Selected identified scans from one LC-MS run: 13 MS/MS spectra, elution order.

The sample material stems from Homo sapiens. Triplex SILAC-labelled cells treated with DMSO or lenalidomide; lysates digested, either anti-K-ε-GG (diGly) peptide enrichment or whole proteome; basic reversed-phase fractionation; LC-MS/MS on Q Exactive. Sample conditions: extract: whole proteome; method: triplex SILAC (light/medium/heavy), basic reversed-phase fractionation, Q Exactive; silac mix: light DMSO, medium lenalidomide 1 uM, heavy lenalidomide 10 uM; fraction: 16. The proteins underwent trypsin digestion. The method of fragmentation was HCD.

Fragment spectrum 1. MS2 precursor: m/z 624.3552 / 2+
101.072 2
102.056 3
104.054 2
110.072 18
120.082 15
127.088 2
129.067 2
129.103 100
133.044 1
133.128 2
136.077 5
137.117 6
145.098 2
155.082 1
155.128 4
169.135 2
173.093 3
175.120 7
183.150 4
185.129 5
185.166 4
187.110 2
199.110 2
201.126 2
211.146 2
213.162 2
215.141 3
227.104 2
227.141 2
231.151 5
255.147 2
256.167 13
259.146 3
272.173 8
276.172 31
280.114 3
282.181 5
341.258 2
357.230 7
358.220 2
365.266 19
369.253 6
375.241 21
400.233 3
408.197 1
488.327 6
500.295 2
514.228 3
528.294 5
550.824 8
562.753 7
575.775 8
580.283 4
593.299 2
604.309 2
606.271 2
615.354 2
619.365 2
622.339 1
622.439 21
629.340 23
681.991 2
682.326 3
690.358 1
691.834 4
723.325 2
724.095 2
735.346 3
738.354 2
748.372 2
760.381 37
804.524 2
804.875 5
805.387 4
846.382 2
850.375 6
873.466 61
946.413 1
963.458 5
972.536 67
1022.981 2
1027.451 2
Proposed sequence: FKVLMTQQPR (99%)
Calculated monoisotopic mass: 1246.6856 Da
Species: Homo sapiens
Neutral mass: 1246.696 Da
Assigned peaks: {"101.072": "Q immonium", "104.054": "M immonium", "120.082": "F immonium", "175.120": "y1", "185.166": "internal VL-CO", "213.162": "internal VL", "255.147": "y2-NH3", "259.146": "b2-NH3", "272.173": "y2", "276.172": "b2", "341.258": "internal KVL", "357.230": "b3-H2O", "375.241": "b3", "400.233": "y3", "488.327": "b4", "528.294": "y4", "550.824": "y9++", "615.354": "prec-H2O++", "619.365": "b5", "629.340": "y5", "760.381": "y6", "873.466": "y7", "972.536": "y8"}

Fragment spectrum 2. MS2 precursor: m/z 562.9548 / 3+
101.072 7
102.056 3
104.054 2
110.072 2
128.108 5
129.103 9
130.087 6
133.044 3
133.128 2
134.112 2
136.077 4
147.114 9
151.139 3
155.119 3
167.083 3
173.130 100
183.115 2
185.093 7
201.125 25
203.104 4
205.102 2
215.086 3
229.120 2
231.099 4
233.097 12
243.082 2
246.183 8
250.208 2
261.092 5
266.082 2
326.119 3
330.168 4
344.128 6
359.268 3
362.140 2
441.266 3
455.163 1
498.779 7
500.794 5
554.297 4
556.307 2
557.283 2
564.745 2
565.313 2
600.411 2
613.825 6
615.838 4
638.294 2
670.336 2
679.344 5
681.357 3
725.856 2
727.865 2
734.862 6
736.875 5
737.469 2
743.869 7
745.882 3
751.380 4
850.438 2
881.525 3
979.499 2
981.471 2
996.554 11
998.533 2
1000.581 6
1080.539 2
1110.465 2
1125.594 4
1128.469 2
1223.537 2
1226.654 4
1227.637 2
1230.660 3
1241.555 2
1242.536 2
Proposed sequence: TVEMTEN(deam)GSHQLIVK (99%)
Calculated monoisotopic mass: 1685.8294 Da
Species: Homo sapiens
Neutral mass: 1685.843 Da
Assigned peaks: {"101.072": "Q immonium", "102.056": "E immonium", "104.054": "M immonium", "110.072": "H immonium", "129.103": "y1-H2O", "130.087": "y1-NH3", "147.114": "y1", "173.130": "a2", "183.115": "b2-H2O", "201.125": "b2", "203.104": "internal TE-CO", "205.102": "internal MT-CO", "215.086": "internal MT-H2O", "229.120": "internal VE", "231.099": "internal TE", "233.097": "internal MT", "243.082": "internal EM-H2O", "246.183": "y2", "261.092": "internal EM", "330.168": "b3", "344.128": "internal EMT-H2O", "359.268": "y3", "362.140": "internal EMT", "441.266": "y8++", "498.779": "y9++", "554.297": "y10-H2O++", "557.283": "prec-NH3+++", "600.411": "y5", "613.825": "y11++", "670.336": "y12-H2O++", "679.344": "y12++", "734.862": "y13-H2O++", "737.469": "y6", "743.869": "y13++", "881.525": "y8", "996.554": "y9", "1125.594": "y10", "1226.654": "y11"}

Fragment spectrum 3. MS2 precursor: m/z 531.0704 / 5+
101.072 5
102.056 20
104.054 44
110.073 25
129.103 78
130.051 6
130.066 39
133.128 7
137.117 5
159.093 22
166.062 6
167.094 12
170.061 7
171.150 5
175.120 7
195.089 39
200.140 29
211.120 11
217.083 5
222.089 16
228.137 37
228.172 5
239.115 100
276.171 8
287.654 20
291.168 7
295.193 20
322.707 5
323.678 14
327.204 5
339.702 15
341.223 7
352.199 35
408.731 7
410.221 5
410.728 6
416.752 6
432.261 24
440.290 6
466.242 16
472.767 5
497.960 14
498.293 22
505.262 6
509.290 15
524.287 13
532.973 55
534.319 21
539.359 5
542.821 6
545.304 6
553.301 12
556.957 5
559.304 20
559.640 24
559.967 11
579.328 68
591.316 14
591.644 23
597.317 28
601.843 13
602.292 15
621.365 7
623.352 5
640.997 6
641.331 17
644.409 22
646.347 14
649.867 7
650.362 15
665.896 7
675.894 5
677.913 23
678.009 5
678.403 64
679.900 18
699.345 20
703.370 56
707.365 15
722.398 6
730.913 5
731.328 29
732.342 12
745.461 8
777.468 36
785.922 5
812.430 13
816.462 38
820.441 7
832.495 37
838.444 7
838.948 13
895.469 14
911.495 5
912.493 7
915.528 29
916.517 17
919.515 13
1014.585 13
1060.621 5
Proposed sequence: AKESWEMNSEEKLEQSTIVKER (99%)
Calculated monoisotopic mass: 2650.2908 Da
Species: Homo sapiens
Neutral mass: 2650.316 Da
Assigned peaks: {"101.072": "Q immonium", "102.056": "E immonium", "104.054": "M immonium", "159.093": "W immonium", "175.120": "y1", "200.140": "b2", "322.707": "y5++", "416.752": "y7++", "432.261": "y3", "545.304": "y9++", "559.304": "y14+++", "559.640": "y14+++ isotope", "597.317": "y15+++", "601.843": "y10++", "602.292": "b5", "640.997": "y16+++", "644.409": "y5", "665.896": "y11++", "731.328": "b6", "745.461": "y6", "785.922": "y13-H2O++", "832.495": "y7", "838.444": "y14++", "838.948": "y14++ isotope", "895.469": "y15++"}

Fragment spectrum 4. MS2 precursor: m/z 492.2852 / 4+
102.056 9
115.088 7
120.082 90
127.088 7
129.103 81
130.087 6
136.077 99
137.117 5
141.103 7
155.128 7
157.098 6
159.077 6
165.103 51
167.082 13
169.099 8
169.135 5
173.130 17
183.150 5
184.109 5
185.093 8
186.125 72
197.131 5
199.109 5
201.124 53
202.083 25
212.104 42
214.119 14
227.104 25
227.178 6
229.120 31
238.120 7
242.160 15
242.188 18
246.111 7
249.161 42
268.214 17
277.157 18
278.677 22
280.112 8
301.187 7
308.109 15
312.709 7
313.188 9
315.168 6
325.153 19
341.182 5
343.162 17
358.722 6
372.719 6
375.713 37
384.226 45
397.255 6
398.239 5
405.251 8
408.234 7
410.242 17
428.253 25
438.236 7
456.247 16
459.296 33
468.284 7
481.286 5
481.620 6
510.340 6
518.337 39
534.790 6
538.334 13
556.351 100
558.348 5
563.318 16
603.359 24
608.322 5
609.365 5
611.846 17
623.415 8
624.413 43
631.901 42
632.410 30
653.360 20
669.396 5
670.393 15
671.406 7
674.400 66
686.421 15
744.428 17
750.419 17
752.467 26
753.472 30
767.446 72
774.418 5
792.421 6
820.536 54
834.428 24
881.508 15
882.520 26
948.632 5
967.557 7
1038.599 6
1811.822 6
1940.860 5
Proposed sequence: YLKLPEPSASLPNPPSKK (99%)
Calculated monoisotopic mass: 1965.0935 Da
Species: Homo sapiens
Neutral mass: 1965.112 Da
Assigned peaks: {"102.056": "E immonium", "129.103": "y1-H2O", "130.087": "y1-NH3", "136.077": "Y immonium", "246.111": "internal SAS", "249.161": "a2", "277.157": "b2", "278.677": "y5++", "313.188": "internal PSK", "343.162": "internal PSAS", "372.719": "b6++", "375.713": "y7-NH3++", "384.226": "y7++", "405.251": "b3", "408.234": "y12+++", "410.242": "internal PPSK", "456.247": "b8-NH3++", "459.296": "y4", "468.284": "internal KLPE", "518.337": "b4", "534.790": "b10-H2O++", "538.334": "y5-H2O", "556.351": "y5", "563.318": "y11++", "611.846": "y12++", "653.360": "y6-NH3", "670.393": "y6", "744.428": "b6", "750.419": "y7-NH3", "767.446": "y7", "967.557": "y9", "1038.599": "y10"}

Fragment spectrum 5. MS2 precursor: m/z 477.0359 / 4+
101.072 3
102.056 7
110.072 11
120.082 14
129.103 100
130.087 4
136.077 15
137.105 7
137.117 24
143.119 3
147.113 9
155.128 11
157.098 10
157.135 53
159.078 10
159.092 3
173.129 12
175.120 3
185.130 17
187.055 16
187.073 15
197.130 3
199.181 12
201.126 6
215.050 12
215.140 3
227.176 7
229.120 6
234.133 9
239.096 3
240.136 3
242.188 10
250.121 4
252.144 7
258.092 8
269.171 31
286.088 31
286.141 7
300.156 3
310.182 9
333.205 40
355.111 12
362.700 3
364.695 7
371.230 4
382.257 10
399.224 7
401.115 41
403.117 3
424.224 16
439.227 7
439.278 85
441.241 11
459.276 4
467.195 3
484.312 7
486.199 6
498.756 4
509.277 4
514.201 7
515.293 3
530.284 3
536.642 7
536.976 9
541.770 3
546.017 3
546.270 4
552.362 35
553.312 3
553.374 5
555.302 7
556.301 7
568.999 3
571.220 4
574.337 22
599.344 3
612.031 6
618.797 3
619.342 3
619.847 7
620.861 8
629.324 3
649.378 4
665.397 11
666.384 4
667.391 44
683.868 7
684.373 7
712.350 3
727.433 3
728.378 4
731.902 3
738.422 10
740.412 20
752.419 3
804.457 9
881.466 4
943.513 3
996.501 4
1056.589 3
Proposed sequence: ALLKLEKLDTDLKNYK (99%)
Calculated monoisotopic mass: 1904.0983 Da
Species: Homo sapiens
Neutral mass: 1904.114 Da
Assigned peaks: {"102.056": "E immonium", "129.103": "y1-H2O", "130.087": "y1-NH3", "136.077": "Y immonium", "147.113": "y1", "157.135": "a2", "185.130": "b2", "310.182": "y2", "333.205": "y5++", "371.230": "internal KLE", "424.224": "y3", "441.241": "y7++", "459.276": "y15++++", "484.312": "internal LKLE", "498.756": "y8++", "536.642": "y13+++", "536.976": "y13+++ isotope", "555.302": "y9++", "574.337": "y14+++", "612.031": "y15+++", "619.342": "y10++", "620.861": "b11++", "665.397": "y5", "683.868": "y11++", "684.373": "y11++ isotope", "731.902": "y12-NH3++", "740.412": "y12++", "804.457": "y13++", "881.466": "y7", "996.501": "y8"}

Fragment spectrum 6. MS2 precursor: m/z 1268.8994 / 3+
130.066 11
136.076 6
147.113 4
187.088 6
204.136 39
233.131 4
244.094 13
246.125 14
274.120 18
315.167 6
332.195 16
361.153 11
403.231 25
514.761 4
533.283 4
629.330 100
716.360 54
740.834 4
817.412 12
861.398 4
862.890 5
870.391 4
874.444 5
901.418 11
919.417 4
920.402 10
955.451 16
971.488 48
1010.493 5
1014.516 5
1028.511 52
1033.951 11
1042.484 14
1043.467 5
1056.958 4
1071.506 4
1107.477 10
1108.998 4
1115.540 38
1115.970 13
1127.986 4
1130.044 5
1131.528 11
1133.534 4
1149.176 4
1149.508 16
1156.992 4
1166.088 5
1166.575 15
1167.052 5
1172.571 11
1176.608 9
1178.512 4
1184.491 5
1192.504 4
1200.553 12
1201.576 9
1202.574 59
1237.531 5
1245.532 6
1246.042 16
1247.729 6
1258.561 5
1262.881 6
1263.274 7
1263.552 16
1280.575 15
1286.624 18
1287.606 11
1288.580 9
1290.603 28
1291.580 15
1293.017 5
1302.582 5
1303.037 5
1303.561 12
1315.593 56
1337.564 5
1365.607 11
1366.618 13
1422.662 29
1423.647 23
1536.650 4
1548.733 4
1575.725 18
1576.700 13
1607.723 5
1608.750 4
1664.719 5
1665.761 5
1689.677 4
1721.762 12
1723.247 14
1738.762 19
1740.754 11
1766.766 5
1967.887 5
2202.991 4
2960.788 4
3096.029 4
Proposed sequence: SWSPTGERLGEDPYYTEN(deam)GGGQGYSSGPGTSPEAQGK (98%)
Calculated monoisotopic mass: 3803.6459 Da
Species: Homo sapiens
Neutral mass: 3803.676 Da
Assigned peaks: {"136.076": "Y immonium", "147.113": "y1", "204.136": "y2", "246.125": "a2", "274.120": "b2", "315.167": "y6++", "332.195": "y3", "361.153": "b3", "403.231": "y4", "514.761": "y11++", "629.330": "y6", "716.360": "y7", "817.412": "y8", "861.398": "y19++", "874.444": "y9", "901.418": "b8", "920.402": "b16++", "971.488": "y10", "1010.493": "y11-H2O", "1014.516": "b9", "1028.511": "y11", "1033.951": "y22++", "1071.506": "b10", "1115.540": "y12", "1127.986": "b21++", "1172.571": "a11", "1200.553": "b11", "1202.574": "y13", "1245.532": "y25++", "1246.042": "y25++ isotope", "1262.881": "prec-H2O+++", "1287.606": "a12", "1303.037": "y26++", "1315.593": "b12", "1365.607": "y14", "1366.618": "y14 isotope", "1422.662": "y15", "1536.650": "b30-NH3++", "1575.725": "b14", "1607.723": "y17", "1664.719": "y18", "1721.762": "y19", "1738.762": "b15"}

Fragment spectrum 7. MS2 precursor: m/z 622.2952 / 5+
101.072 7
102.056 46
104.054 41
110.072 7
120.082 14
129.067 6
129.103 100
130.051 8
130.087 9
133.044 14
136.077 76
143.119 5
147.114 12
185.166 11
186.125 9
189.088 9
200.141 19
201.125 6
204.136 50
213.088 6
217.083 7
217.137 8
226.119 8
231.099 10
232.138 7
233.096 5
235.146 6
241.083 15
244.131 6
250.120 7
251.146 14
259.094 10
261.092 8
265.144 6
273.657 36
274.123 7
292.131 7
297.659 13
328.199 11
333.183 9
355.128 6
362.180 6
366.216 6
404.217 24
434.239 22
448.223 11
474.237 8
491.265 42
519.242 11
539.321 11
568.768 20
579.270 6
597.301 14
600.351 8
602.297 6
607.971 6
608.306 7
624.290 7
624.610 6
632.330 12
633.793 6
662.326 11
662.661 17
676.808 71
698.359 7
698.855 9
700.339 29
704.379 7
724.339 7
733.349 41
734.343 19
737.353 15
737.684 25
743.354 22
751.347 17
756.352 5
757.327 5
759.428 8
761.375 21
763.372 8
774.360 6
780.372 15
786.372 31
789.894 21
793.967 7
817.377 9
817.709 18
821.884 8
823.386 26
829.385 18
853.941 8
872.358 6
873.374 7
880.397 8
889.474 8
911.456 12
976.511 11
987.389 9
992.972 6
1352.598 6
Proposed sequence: AKQYMEEENYDKIISEC(cam)SKEIDAEGK (99%)
Calculated monoisotopic mass: 3106.4111 Da
Species: Homo sapiens
Neutral mass: 3106.440 Da
Assigned peaks: {"101.072": "Q immonium", "102.056": "E immonium", "104.054": "M immonium", "129.103": "y1-H2O", "130.087": "y1-NH3", "133.044": "C(cam) immonium", "136.077": "Y immonium", "147.114": "y1", "186.125": "y2-H2O", "189.088": "internal SE-CO", "200.141": "b2", "201.125": "internal IS", "204.136": "y2", "217.083": "internal SE", "231.099": "internal EE-CO", "233.096": "internal ME-CO", "241.083": "internal EE-H2O", "244.131": "internal DK", "259.094": "internal EE", "261.092": "internal ME", "292.131": "internal QY", "328.199": "b3", "333.183": "y3", "404.217": "y4", "474.237": "b4-NH3", "491.265": "b4", "519.242": "y5", "568.768": "y10++", "607.971": "y16+++", "608.306": "y16+++ isotope", "624.290": "y11-H2O++", "632.330": "y6", "662.326": "y17+++", "662.661": "y17+++ isotope", "676.808": "y12++", "700.339": "y18+++", "724.339": "y13-H2O++", "733.349": "y13++", "743.354": "y19+++", "751.347": "b6", "761.375": "y7", "786.372": "y20+++", "789.894": "y14++", "821.884": "b13++", "829.385": "y21+++", "853.941": "y15++", "880.397": "b7", "889.474": "y8", "911.456": "y16++", "976.511": "y9", "1352.598": "y12"}

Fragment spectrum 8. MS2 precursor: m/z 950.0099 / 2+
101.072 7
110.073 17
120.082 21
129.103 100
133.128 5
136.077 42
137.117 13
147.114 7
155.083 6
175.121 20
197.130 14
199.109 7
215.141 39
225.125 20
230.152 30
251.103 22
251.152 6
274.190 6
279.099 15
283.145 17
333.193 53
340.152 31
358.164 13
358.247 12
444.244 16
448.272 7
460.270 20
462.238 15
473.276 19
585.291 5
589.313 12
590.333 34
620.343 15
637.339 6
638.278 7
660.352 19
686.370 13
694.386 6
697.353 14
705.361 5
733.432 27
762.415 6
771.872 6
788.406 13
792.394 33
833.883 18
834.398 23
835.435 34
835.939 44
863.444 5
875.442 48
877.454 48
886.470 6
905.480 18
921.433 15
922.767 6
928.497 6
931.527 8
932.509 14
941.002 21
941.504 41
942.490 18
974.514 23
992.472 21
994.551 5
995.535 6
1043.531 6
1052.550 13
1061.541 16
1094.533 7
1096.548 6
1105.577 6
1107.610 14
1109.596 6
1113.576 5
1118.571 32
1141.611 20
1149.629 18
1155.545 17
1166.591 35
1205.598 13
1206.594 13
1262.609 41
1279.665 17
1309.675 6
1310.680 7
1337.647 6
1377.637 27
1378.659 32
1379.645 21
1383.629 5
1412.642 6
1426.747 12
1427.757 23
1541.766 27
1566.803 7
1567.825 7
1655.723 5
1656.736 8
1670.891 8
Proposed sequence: TKKDFINFISDKEWK (99%)
Calculated monoisotopic mass: 1897.9938 Da
Species: Homo sapiens
Neutral mass: 1898.005 Da
Assigned peaks: {"120.082": "F immonium", "129.103": "y1-H2O", "147.114": "y1", "230.152": "b2", "333.193": "y2", "358.247": "b3", "444.244": "y7-H2O++", "462.238": "y3", "473.276": "b4", "589.313": "b10-NH3++", "590.333": "y4", "620.343": "b5", "705.361": "y5", "733.432": "b6", "792.394": "y6", "835.435": "y13++", "835.939": "y13++ isotope", "905.480": "y7", "941.002": "prec-H2O++", "941.504": "prec-NH3++", "994.551": "b8", "1052.550": "y8", "1166.591": "y9", "1279.665": "y10", "1309.675": "b11", "1310.680": "b11 isotope", "1426.747": "y11", "1541.766": "y12"}

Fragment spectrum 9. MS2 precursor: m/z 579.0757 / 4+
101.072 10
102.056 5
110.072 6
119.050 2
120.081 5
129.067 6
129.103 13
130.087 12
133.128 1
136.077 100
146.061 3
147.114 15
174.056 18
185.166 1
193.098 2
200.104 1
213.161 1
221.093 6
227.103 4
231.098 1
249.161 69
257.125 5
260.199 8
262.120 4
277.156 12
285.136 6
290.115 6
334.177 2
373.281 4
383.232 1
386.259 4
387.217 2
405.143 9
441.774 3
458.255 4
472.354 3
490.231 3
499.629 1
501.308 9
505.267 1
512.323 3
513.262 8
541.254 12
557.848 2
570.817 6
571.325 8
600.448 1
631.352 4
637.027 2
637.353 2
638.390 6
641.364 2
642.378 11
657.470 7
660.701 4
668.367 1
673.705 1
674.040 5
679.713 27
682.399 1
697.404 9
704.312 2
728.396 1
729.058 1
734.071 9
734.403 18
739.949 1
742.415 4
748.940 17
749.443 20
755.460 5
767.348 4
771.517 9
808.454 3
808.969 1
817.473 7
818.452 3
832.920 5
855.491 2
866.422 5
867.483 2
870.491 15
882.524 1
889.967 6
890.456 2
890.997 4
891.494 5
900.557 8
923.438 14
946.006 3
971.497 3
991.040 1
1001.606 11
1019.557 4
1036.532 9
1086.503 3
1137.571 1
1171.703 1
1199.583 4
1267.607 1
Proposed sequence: LYGAQFHPEVGLTENGKVILK (99%)
Calculated monoisotopic mass: 2312.2529 Da
Species: Homo sapiens
Neutral mass: 2312.274 Da
Assigned peaks: {"101.072": "Q immonium", "102.056": "E immonium", "110.072": "H immonium", "120.081": "F immonium", "129.067": "internal GA", "129.103": "y1-H2O", "130.087": "y1-NH3", "136.077": "Y immonium", "147.114": "y1", "185.166": "internal VI-CO", "193.098": "internal YG-CO", "200.104": "internal AQ", "213.161": "internal VI", "221.093": "internal YG", "227.103": "internal PE", "231.098": "internal TE", "249.161": "a2", "257.125": "internal GAQ", "260.199": "y2", "277.156": "b2", "285.136": "internal FH", "334.177": "b3", "373.281": "y3", "386.259": "y7++", "441.774": "y8-H2O++", "472.354": "y4", "499.629": "y14+++", "501.308": "y9++", "557.848": "y10++", "600.448": "y5", "637.027": "y17+++", "657.470": "y6", "660.701": "y18+++", "679.713": "y19+++", "734.071": "y20+++", "734.403": "y20+++ isotope", "739.949": "y14-H2O++", "748.940": "y14++", "749.443": "y14++ isotope", "771.517": "y7", "808.454": "y15-H2O++", "808.969": "y15-NH3++", "817.473": "y15++", "890.997": "y16++", "891.494": "y16++ isotope", "900.557": "y8", "1001.606": "y9", "1171.703": "y11", "1199.583": "b11"}

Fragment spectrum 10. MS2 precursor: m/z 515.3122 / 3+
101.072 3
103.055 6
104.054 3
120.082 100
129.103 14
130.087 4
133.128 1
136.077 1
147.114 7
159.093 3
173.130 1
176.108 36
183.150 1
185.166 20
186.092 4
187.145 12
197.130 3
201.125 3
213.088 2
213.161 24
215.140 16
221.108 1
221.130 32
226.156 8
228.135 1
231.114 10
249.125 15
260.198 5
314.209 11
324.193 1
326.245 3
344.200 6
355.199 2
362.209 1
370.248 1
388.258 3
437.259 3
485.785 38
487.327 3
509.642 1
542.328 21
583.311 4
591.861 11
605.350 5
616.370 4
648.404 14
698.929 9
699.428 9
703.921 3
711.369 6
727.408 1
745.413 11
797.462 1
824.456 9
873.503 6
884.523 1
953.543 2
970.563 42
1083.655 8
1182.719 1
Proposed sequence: FTLVLPKEEVQLK (99%)
Calculated monoisotopic mass: 1542.9021 Da
Species: Homo sapiens
Neutral mass: 1542.915 Da
Assigned peaks: {"101.072": "Q immonium", "120.082": "F immonium", "129.103": "y1-H2O", "130.087": "y1-NH3", "147.114": "y1", "185.166": "internal LV-CO", "187.145": "internal TL-CO", "197.130": "internal TL-H2O", "213.161": "internal LV", "215.140": "internal TL", "221.130": "a2", "226.156": "internal PK", "228.135": "internal VQ", "231.114": "b2-H2O", "249.125": "b2", "260.198": "y2", "314.209": "internal TLV", "326.245": "internal LVL", "344.200": "b3-H2O", "355.199": "internal PKE", "362.209": "b3", "370.248": "y3-H2O", "388.258": "y3", "437.259": "y7++", "485.785": "y8++", "487.327": "y4", "542.328": "y9++", "583.311": "internal PKEEV", "591.861": "y10++", "616.370": "y5", "648.404": "y11++", "698.929": "y12++", "699.428": "y12++ isotope", "711.369": "internal PKEEVQ", "727.408": "y6-H2O", "745.413": "y6", "873.503": "y7", "953.543": "y8-NH3", "970.563": "y8", "1083.655": "y9", "1182.719": "y10"}

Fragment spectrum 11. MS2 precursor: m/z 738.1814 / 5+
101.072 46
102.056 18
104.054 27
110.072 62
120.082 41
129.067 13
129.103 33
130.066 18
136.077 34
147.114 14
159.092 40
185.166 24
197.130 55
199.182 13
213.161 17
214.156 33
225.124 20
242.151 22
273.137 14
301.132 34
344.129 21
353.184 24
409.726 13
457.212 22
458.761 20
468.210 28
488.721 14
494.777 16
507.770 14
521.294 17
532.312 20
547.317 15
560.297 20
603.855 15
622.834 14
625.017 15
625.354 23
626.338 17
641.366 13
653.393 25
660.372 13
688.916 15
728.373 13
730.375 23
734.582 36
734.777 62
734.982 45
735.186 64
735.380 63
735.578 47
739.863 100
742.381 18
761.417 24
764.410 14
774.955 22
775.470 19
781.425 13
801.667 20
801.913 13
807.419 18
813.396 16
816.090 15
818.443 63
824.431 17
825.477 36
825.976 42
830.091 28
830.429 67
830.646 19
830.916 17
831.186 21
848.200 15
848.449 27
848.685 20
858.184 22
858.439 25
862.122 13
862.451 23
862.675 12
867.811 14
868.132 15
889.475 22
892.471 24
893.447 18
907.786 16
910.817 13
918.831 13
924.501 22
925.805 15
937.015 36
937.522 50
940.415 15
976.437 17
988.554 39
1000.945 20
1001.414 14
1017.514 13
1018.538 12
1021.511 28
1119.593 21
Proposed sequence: QLQDMQDVGKVDAAWEPSKNTLIMGLGTQGAEKK (90%)
Calculated monoisotopic mass: 3685.8444 Da
Species: Homo sapiens
Neutral mass: 3685.871 Da
Assigned peaks: {"101.072": "a1", "102.056": "E immonium", "104.054": "M immonium", "129.103": "y1-H2O", "147.114": "y1", "159.092": "W immonium", "214.156": "a2", "225.124": "b2-NH3", "242.151": "b2", "353.184": "b3-NH3", "409.726": "y8++", "468.210": "b4-NH3", "494.777": "y10++", "532.312": "y5", "560.297": "y11++", "625.017": "y18+++", "625.354": "y18+++ isotope", "641.366": "internal PSKNTL", "660.372": "y6", "734.582": "prec-H2O^5", "734.777": "prec-NH3^5", "734.982": "prec-NH3^5 isotope", "735.186": "prec-NH3^5 2nd isotope", "735.380": "prec-NH3^5 3rd isotope", "761.417": "y7", "818.443": "y8", "937.015": "y18++", "937.522": "y18++ isotope", "940.415": "b8-H2O", "988.554": "y10", "1119.593": "y11"}

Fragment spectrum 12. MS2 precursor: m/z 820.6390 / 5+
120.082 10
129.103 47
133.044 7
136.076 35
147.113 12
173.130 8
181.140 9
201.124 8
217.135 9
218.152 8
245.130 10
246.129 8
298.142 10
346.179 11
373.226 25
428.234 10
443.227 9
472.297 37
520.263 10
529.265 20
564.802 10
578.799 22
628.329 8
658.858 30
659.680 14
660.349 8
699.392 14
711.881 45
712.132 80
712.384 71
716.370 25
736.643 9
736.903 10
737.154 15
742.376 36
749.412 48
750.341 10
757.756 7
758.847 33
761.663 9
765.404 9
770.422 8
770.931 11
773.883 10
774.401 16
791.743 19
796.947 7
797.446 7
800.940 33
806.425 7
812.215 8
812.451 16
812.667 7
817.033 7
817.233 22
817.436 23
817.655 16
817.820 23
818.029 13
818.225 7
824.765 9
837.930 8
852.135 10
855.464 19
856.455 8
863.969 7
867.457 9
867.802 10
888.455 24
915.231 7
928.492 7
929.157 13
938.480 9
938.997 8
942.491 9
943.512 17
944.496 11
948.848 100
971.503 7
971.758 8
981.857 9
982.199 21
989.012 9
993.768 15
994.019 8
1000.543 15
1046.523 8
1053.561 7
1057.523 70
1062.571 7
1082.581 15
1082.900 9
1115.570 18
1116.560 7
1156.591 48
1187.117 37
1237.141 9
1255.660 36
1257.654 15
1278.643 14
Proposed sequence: KAQDEGLLSDVVPFKVPGKDTVTKDN(deam)GIRPSSLEQMAK (90%)
Calculated monoisotopic mass: 4098.1307 Da
Species: Homo sapiens
Neutral mass: 4098.159 Da
Assigned peaks: {"120.082": "F immonium", "129.103": "y1-H2O", "147.113": "y1", "201.124": "y2-NH3", "218.152": "y2", "373.226": "internal PFK", "428.234": "b8++", "443.227": "b4", "472.297": "internal VPFK", "520.263": "b10-H2O++", "529.265": "b10++", "564.802": "y10-H2O++", "578.799": "b11++", "628.329": "b12++", "658.858": "y12++", "716.370": "y13++", "742.376": "b7", "773.883": "y14++", "791.743": "y22+++", "817.033": "prec-H2O^5", "817.233": "prec-NH3^5", "817.436": "prec-NH3^5 isotope", "824.765": "y23+++", "837.930": "y15++", "855.464": "b8", "863.969": "b16++", "867.457": "y24+++", "888.455": "y16++", "928.492": "b26+++", "942.491": "b9", "948.848": "y26+++", "981.857": "y27+++", "982.199": "y27+++ isotope", "1053.561": "b20-H2O++", "1057.523": "b10", "1062.571": "b20++", "1156.591": "b11", "1187.117": "y22++", "1255.660": "b12"}

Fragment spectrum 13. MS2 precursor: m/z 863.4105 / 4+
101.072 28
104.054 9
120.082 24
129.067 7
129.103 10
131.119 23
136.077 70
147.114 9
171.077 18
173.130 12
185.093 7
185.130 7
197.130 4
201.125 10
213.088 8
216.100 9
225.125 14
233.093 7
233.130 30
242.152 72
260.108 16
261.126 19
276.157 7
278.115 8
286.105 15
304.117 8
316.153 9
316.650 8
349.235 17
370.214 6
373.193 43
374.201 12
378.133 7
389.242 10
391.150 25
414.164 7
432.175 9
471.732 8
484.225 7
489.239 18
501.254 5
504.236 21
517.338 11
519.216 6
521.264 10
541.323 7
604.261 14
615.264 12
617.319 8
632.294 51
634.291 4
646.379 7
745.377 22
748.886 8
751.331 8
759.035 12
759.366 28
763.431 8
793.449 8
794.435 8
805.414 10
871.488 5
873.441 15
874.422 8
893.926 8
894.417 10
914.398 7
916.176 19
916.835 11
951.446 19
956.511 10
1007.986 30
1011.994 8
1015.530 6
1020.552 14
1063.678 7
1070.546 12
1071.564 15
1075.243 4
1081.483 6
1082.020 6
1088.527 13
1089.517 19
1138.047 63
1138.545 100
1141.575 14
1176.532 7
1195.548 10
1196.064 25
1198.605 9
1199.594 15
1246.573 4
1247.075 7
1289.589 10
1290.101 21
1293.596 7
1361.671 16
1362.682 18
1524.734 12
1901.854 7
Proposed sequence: IQMMQLQSTDPYLDDFYYQNYFEKLEK (99%)
Calculated monoisotopic mass: 3449.5836 Da
Species: Homo sapiens
Neutral mass: 3449.613 Da
Assigned peaks: {"101.072": "Q immonium", "104.054": "M immonium", "120.082": "F immonium", "129.103": "y1-H2O", "136.077": "Y immonium", "147.114": "y1", "185.093": "internal DP-CO", "213.088": "internal DP", "216.100": "internal QS", "225.125": "b2-NH3", "233.130": "internal PY-CO", "242.152": "b2", "260.108": "internal QM", "261.126": "internal PY", "276.157": "y2", "278.115": "internal NY", "286.105": "internal STD-H2O", "304.117": "internal STD", "373.193": "b3", "378.133": "internal DDF", "389.242": "y3", "391.150": "internal QMM", "432.175": "internal QSTD", "489.239": "internal DPYL", "501.254": "internal MQLQ", "504.236": "b4", "517.338": "y4", "604.261": "internal PYLDD", "615.264": "b5-NH3", "632.294": "b5", "646.379": "y5", "745.377": "b6", "751.331": "internal PYLDDF", "759.035": "y17+++", "759.366": "y17+++ isotope", "793.449": "y6", "873.441": "b7", "893.926": "y13++", "951.446": "y14++", "956.511": "y7", "1007.986": "y15++", "1070.546": "y8", "1089.517": "y16++", "1138.047": "y17++", "1138.545": "y17++ isotope", "1176.532": "b10", "1195.548": "y18++", "1198.605": "y9", "1289.589": "y20++", "1290.101": "y20++ isotope", "1361.671": "y10", "1362.682": "y10 isotope", "1524.734": "y11", "1901.854": "y14"}